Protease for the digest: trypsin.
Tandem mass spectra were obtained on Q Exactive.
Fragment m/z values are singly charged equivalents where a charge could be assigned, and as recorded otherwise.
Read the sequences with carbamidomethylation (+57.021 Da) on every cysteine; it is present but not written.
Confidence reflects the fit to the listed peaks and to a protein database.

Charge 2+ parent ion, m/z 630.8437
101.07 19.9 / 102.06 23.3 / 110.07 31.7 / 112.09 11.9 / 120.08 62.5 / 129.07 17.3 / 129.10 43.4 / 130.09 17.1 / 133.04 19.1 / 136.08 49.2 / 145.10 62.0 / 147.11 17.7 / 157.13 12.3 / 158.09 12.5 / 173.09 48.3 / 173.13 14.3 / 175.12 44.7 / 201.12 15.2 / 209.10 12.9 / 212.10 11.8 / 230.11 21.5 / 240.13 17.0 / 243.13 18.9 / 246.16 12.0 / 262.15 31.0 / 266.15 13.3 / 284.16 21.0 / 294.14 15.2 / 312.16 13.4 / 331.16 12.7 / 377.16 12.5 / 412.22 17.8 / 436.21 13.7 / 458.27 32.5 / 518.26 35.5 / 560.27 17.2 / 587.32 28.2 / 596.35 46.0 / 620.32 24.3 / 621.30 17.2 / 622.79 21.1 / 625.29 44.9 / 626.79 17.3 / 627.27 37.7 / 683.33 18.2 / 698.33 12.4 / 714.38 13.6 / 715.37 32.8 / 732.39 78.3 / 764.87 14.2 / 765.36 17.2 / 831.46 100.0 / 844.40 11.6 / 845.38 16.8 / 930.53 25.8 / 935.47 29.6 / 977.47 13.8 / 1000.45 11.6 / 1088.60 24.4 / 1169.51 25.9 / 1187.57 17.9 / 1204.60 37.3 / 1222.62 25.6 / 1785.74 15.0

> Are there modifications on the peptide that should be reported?
No modification to report.

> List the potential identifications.
1. TAGTVVTLGNEAK - very high

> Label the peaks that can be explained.
imm E	102.06
y1-H2O	129.10
y1-NH3	130.09
a2	145.10
y1	147.11
b2	173.09
y2-NH3	201.12
b3-H2O	212.10
b3	230.11
b4	331.16
b5-H2O	412.22
y5	518.26
y7-H2O	714.38
y7	732.39
y8	831.46
y9	930.53
y11	1088.60

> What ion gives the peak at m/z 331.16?
The signal at m/z 331.16 corresponds to b4, namely the first 4 residues (TAGT), charge 1+.

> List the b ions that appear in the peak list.
b2, b3 and b4.